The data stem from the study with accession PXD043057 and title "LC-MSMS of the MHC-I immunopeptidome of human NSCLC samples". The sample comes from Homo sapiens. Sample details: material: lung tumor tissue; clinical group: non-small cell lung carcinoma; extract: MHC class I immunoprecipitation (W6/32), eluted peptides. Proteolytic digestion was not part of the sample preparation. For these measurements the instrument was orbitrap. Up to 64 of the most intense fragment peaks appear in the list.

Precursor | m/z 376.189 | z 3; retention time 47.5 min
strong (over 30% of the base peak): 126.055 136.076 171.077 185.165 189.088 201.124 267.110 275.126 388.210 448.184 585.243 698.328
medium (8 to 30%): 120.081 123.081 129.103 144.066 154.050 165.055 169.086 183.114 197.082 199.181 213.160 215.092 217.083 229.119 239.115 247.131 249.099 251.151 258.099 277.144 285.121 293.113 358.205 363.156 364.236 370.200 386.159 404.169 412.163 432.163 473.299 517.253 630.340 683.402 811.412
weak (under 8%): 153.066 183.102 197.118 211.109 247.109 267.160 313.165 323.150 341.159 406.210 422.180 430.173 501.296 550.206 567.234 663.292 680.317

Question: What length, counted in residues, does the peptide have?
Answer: A total of 9 residues.

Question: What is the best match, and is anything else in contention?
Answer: SEVILHHEY
Assignment confidence: confident
Lower-ranked matches: none found

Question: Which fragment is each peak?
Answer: y3 448.184, y4 585.243, y5 698.328, y6 811.412, y6++ 406.210, b2 217.083, y2-H2O 293.113, y3-H2O 430.173, y4-H2O 567.234, y5-H2O 680.317, a2 189.088, int ILH 364.236, int HHE-H2O 386.159, int LHH 388.210, int HHE 404.169, int ILHH 501.296, int LHHE 517.253, Imm-Y 136.076